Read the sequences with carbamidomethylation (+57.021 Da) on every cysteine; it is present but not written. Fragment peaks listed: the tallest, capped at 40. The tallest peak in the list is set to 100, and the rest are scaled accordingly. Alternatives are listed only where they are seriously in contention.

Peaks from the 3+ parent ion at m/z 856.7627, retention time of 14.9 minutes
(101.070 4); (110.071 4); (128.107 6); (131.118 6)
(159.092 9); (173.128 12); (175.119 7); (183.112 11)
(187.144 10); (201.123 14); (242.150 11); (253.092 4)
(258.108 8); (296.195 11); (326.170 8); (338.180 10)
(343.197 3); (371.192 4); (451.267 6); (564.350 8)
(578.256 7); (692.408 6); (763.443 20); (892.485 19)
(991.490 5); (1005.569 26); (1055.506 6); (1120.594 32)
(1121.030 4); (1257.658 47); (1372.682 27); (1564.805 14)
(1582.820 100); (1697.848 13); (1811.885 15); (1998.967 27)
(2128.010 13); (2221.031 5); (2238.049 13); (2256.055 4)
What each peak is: 101.070 is Imm-Q, 110.071 is Imm-H, 159.092 is Imm-W, 173.128 is a2, 175.119 is y1, 183.112 is b2-H2O, 201.123 is b2, 242.150 is internal-LQ, 253.092 is internal-DH, 258.108 is internal-QE, 296.195 is b3-H2O, 326.170 is internal-DPL, 338.180 is y2, 343.197 is internal-TLQ, 371.192 is internal-LQE, 451.267 is y3, 564.350 is y4, 578.256 is internal-PLDHD, 692.408 is y5, 763.443 is y6, 892.485 is y7, 1005.569 is y8, 1120.594 is y9, 1257.658 is y10, 1372.682 is y11, 1564.805 is y13-H2O, 1582.820 is y13, 1697.848 is y14, 1811.885 is y15, 2238.049 is y18-NH3
Proposed peptide: VTLQEWNDPLDHDLEAQLIYR
ID confidence: very high, 99%
Alternatives: none
Intensity explained: 85%; Bonds covered: 15 of 20; Measured neutral mass: 2567.266 Da

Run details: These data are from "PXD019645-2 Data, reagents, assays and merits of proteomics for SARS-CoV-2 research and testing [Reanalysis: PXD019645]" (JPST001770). The digesting enzyme was trypsin. Instrument: Orbitrap Fusion Lumos.